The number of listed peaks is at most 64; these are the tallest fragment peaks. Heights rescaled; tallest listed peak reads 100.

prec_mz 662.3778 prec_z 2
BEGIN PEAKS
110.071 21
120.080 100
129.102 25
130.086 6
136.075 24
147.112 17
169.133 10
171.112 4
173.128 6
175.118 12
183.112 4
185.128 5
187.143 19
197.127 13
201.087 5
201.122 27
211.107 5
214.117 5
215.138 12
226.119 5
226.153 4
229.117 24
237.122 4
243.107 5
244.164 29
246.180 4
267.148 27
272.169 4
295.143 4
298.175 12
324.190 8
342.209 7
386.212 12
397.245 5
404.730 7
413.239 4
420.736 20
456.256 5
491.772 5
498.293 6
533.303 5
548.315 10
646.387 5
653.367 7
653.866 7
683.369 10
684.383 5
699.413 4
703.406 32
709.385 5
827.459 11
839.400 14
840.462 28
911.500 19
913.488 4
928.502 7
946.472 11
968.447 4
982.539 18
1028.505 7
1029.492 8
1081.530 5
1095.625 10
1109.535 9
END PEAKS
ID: EVLAAHGLTLGSR
Chance of being right: 90%
Modifications: none | Calculated mass: 1322.7306 Da | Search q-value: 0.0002 | Measured neutral mass: 1322.741 Da
Assignments:
110.071 imm H
175.118 y1
201.122 a2
211.107 b2-H2O
229.117 b2
324.190 b3-H2O
413.239 b4
420.736 y8^2
456.256 y9^2
491.772 y10^2
533.303 y5
548.315 y11^2
646.387 y6
653.367 precursor-H2O^2
653.866 precursor-H2O^2 13C
703.406 y7
840.462 y8
911.500 y9
982.539 y10
1095.625 y11

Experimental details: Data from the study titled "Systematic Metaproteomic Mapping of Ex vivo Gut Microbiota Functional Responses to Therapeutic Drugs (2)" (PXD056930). Sample details: organism: human gut metagenome; material: feces (ex vivo cultured gut microbiota). Protease: trypsin. Fragment spectra were generated by HCD and measured on Orbitrap Exploris 480.